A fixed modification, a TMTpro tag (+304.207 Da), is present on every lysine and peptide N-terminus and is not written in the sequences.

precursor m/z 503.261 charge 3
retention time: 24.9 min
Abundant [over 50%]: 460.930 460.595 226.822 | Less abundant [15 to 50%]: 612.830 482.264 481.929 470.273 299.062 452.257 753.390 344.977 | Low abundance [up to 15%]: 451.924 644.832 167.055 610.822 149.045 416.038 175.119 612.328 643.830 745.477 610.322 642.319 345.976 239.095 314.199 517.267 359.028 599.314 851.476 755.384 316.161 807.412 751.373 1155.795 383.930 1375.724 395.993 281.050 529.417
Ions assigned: 175.12 y1; 470.27 y4; 599.31 y5; 753.39 y7; 755.38 b3; 481.93 p-CH4SO 3+; 482.26 p-CH4SO 3+ isotope
Proposed sequence: M[Oxidation]M[Oxidation]RPGEPPTR 90%
Modified residues: oxidation on M1 and oxidation on M2 | Calculated mass: 1506.7608 Da | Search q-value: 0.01 | Residues the ladder does not order: M1-R3, P4-G5, P7-T9

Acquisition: The enzyme used for digestion was trypsin. Measurements were performed with Orbitrap Fusion Lumos as the instrument.